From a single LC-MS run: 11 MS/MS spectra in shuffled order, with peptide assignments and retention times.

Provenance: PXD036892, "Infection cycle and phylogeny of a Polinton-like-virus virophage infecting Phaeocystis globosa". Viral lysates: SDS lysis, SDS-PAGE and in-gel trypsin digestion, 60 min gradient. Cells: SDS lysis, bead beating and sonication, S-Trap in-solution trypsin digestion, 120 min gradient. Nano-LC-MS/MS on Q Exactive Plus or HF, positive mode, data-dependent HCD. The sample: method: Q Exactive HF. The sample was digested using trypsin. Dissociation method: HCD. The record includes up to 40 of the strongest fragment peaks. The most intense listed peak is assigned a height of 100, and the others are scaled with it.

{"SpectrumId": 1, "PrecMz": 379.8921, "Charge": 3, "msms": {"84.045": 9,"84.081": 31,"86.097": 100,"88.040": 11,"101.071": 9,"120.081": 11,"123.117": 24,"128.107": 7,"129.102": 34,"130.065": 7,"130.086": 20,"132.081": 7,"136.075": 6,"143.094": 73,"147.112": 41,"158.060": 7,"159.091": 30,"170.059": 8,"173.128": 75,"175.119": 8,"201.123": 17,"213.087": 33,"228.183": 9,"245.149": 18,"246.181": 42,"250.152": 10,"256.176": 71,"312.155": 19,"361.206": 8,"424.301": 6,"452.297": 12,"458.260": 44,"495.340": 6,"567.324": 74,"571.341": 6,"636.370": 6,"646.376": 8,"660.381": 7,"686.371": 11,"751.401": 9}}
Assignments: 84.08 [Imm-K-NH3], 86.10 [Imm-L/I], 88.04 [Imm-D], 120.08 [b2-NH3++], 129.10 [y1-H2O], 130.09 [y1-NH3], 147.11 [y1], 213.09 [int PD], 228.18 [a2], 246.18 [y2], 256.18 [b2], 312.16 [int PVD], 361.21 [y3], 424.30 [a4], 452.30 [b4], 458.26 [y4], 567.32 [b5], 571.34 [y5], 686.37 [y6]
Ranking: {"RVPVDLPDVK": 0.99}
RT (min): 57.5

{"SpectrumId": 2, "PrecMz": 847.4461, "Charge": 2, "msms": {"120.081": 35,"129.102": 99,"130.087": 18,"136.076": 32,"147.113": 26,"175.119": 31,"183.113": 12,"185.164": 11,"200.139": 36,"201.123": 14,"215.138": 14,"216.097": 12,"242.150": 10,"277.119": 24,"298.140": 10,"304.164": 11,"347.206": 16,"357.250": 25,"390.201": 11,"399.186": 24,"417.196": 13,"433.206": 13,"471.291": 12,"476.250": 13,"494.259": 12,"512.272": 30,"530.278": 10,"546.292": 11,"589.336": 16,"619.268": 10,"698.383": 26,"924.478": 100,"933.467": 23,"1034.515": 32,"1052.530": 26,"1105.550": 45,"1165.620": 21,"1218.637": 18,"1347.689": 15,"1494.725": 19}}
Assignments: 120.08 [Imm-F], 129.10 [y1-H2O], 130.09 [y1-NH3], 147.11 [y1], 183.11 [b2-NH3], 200.14 [b2], 347.21 [b3], 357.25 [y3], 390.20 [int FEI], 471.29 [y4], 476.25 [b4], 589.34 [b5], 933.47 [y8], 1034.52 [y9], 1105.55 [y10], 1218.64 [y11], 1347.69 [y12]
Ranking: {"AKFEIATGEEFNPIK": 0.99}
RT (min): 88.2

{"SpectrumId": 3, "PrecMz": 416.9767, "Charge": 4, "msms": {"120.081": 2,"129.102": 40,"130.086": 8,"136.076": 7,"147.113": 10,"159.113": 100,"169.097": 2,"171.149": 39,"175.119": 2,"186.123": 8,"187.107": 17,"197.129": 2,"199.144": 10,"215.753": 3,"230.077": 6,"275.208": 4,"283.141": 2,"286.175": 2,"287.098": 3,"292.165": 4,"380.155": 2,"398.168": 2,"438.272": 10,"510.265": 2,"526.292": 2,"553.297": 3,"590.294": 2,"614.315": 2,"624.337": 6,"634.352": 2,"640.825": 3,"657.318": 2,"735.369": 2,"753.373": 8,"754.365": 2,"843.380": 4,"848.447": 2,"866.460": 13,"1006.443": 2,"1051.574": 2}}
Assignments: 129.10 [y1-H2O], 130.09 [y1-NH3], 136.08 [Imm-Y], 147.11 [y1], 159.11 [a2], 169.10 [b2-H2O], 171.15 [int VV-CO], 186.12 [int GK], 187.11 [b2], 199.14 [int VV], 230.08 [int ND], 275.21 [y2], 286.18 [b3], 287.10 [int NDG], 292.17 [int YK], 438.27 [y3], 526.29 [y9++], 553.30 [y4], 614.32 [b6], 624.34 [y5], 640.83 [y11++], 735.37 [y6-H2O], 753.37 [y6], 848.45 [y7-H2O], 866.46 [y7], 1051.57 [y9]
Ranking: {"SVVVNDGKLEADYKK": 0.99}
RT (min): 38.2

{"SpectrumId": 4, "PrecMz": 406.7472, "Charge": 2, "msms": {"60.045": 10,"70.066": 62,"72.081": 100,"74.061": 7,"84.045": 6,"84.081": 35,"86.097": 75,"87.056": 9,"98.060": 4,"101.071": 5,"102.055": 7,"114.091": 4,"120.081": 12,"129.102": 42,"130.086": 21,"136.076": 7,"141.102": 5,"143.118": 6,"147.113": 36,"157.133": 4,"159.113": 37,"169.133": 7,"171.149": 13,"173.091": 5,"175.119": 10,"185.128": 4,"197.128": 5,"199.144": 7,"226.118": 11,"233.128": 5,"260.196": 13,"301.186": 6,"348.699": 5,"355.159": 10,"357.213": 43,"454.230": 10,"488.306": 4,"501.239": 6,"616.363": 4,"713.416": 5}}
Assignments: 70.07 [Imm-P], 72.08 [Imm-V], 84.05 [Imm-E-H2O], 84.08 [Imm-K-NH3], 86.10 [Imm-L/I], 101.07 [Imm-Q], 102.06 [Imm-E], 129.10 [y1-H2O], 130.09 [y1-NH3], 147.11 [y1], 169.13 [a2], 197.13 [b2], 226.12 [int PQ], 260.20 [y2], 348.70 [y6-NH3++], 355.16 [int PQE], 357.21 [y6++], 454.23 [b4], 488.31 [y4], 616.36 [y5], 713.42 [y6]
Ranking: {"VPQEVLK": 0.99}
RT (min): 25.0

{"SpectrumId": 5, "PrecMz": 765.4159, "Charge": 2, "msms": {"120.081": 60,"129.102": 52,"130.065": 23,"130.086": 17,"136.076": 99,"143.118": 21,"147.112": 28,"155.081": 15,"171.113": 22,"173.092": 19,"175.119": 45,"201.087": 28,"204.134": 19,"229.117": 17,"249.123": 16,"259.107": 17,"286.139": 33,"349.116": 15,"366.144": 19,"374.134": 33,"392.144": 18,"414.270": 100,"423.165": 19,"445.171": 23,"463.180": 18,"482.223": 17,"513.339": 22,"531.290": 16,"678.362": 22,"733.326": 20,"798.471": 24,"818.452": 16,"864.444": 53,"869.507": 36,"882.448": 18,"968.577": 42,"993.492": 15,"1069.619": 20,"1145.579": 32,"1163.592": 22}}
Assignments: 120.08 [Imm-F], 129.10 [y1-H2O], 130.09 [y1-NH3], 147.11 [y1], 249.12 [a2], 259.11 [b2-H2O], 286.14 [int DAV], 374.13 [b3-H2O], 392.14 [b3], 414.27 [y4], 445.17 [b4-H2O], 463.18 [b4], 513.34 [y5], 798.47 [y8], 869.51 [y9], 968.58 [y10]
Ranking: {"EFDAVVAAVDVPGIK": 0.99}
RT (min): 114.5

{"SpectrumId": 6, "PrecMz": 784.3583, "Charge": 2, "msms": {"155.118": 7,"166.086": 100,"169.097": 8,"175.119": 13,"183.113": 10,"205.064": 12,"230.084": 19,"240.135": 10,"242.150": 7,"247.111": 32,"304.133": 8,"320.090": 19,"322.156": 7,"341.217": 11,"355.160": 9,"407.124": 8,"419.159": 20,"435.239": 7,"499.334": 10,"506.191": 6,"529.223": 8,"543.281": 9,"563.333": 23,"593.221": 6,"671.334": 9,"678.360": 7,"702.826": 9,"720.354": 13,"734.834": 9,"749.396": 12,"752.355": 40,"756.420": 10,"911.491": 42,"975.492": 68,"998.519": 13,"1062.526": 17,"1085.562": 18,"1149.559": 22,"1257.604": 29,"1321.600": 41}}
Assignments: 175.12 [y1], 183.11 [b2-CH4SO], 205.06 [int M[Oxidation]G], 240.14 [b3-CH4SO], 247.11 [b2], 304.13 [b3], 320.09 [int M[Oxidation]GD], 322.16 [y2], 355.16 [b4-CH4SO], 407.12 [int M[Oxidation]GDS], 419.16 [b4], 435.24 [y3], 499.33 [y4-CH4SO], 506.19 [b5], 529.22 [b6-CH4SO], 563.33 [y4], 593.22 [b6], 678.36 [y5], 749.40 [y6], 752.36 [precursor-CH4SO++], 911.49 [y8-CH4SO], 975.49 [y8], 998.52 [y9-CH4SO], 1062.53 [y9], 1085.56 [y10-CH4SO], 1149.56 [y10], 1257.60 [y12-CH4SO], 1321.60 [y12]
Ranking: {"VM[Oxidation]GDSSPEADKLM[Oxidation]R": 0.99}
RT (min): 22.3

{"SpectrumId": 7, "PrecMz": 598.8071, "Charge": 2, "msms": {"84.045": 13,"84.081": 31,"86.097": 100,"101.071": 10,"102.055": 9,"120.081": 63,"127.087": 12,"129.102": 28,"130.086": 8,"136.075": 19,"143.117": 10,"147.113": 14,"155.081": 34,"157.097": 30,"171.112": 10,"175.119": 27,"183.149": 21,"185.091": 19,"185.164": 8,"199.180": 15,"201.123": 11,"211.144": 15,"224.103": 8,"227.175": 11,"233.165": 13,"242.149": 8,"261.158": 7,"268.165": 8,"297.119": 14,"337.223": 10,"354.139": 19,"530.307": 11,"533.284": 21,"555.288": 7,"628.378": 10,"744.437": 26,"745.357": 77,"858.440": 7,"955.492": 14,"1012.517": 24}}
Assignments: 86.10 [Imm-L/I], 120.08 [Imm-F], 127.09 [int PG-CO], 155.08 [int PG], 157.10 [a2], 175.12 [y1], 183.15 [int PL-CO], 185.09 [b2], 211.14 [int PL], 224.10 [b3-H2O], 268.17 [int GPL], 533.28 [y5], 555.29 [y11++], 745.36 [y7], 858.44 [y8], 955.49 [y9], 1012.52 [y10]
Ranking: {"SPGPLPDGFGPR": 0.99}
RT (min): 73.1

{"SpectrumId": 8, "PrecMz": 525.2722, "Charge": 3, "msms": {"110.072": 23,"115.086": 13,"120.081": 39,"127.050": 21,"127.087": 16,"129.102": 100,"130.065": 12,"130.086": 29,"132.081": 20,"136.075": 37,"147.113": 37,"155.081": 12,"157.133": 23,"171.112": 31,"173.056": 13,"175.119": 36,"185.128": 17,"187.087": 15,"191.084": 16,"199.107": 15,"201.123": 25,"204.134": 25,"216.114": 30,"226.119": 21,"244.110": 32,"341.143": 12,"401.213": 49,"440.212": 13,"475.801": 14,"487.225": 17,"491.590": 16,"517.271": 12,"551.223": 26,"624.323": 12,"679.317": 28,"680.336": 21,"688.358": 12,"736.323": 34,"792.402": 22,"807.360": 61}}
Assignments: 171.11 [a2], 175.12 [y1], 199.11 [b2], 487.23 [y4-CH4SO], 491.59 [y12+++], 517.27 [y8++], 551.22 [y4], 624.32 [y10++], 679.32 [y5], 688.36 [y11++], 792.40 [y6]
Ranking: {"TPQDVLQLKDM[Oxidation]NR": 0.99}
RT (min): 47.8

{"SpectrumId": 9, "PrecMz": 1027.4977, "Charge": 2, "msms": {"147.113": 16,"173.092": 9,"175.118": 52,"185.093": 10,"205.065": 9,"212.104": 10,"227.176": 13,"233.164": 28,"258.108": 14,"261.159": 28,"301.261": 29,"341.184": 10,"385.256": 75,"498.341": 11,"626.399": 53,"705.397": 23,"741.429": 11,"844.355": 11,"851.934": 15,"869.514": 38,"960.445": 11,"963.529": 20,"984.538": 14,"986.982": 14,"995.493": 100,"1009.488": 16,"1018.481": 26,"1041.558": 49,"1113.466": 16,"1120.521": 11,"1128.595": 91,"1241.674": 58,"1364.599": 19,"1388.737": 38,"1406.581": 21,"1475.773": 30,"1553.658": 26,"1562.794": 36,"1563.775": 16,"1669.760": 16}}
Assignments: 175.12 [y1], 205.07 [int GM[Oxidation]], 233.16 [int FL-CO], 261.16 [int FL], 385.26 [y3], 498.34 [y4], 626.40 [y5], 741.43 [y6], 869.51 [y7], 984.54 [y8], 995.49 [precursor-CH4SO++], 1018.48 [precursor-H2O++], 1041.56 [y9], 1128.60 [y10], 1241.67 [y11], 1388.74 [y12], 1475.77 [y13], 1562.79 [y14], 1669.76 [b16]
Ranking: {"ASEGM[Oxidation]SSFLSGDKDQLPLR": 0.99}
RT (min): 78.9

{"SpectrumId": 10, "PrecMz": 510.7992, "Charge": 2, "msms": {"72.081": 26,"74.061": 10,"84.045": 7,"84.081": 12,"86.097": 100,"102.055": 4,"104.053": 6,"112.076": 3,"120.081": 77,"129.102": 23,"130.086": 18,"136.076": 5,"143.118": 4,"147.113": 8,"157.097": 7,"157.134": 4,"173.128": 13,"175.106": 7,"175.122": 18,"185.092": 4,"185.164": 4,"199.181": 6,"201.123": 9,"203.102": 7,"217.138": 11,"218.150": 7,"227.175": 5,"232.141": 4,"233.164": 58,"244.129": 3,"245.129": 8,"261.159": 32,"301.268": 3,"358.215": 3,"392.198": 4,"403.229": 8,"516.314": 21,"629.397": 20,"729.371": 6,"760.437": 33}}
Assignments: 86.10 [Imm-L/I], 104.05 [Imm-M], 120.08 [Imm-F], 199.18 [int LL-CO], 217.14 [int LM-CO], 227.18 [int LL], 233.16 [a2], 245.13 [int LM], 261.16 [b2], 358.22 [int LML], 392.20 [b3], 403.23 [y3], 516.31 [y4], 629.40 [y5], 760.44 [y6]
Ranking: {"FLMLLIDR": 0.99}
RT (min): 122.6

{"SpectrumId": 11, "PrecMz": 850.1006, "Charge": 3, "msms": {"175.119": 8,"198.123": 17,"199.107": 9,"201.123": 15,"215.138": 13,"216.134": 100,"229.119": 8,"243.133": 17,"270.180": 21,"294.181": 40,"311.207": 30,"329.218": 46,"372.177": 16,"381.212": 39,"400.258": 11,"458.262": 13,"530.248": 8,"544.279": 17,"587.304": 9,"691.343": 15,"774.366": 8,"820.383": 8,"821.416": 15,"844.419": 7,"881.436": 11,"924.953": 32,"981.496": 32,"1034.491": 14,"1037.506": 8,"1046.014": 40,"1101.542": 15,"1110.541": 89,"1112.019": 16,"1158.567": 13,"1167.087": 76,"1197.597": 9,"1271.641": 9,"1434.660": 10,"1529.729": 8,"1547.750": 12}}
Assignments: 198.12 [b2-H2O], 199.11 [b2-NH3], 201.12 [int LS], 215.14 [int TL], 216.13 [b2], 243.13 [int IE], 294.18 [y2], 311.21 [b3-H2O], 329.22 [b3], 372.18 [int IEE], 381.21 [y3], 458.26 [b4], 544.28 [y4], 587.30 [b5], 691.34 [y5], 774.37 [y12++], 820.38 [y6], 844.42 [precursor-NH3+++], 881.44 [y14++], 924.95 [y15++], 981.50 [y16++], 1037.51 [y17-NH3++], 1046.01 [y17++], 1101.54 [y18-H2O++], 1110.54 [y18++], 1158.57 [y19-NH3++], 1167.09 [y19++], 1434.66 [y11], 1529.73 [y12-H2O], 1547.75 [y12]
Ranking: {"SKIEELSTLLAEREEEFYSFK": 0.99}
RT (min): 131.6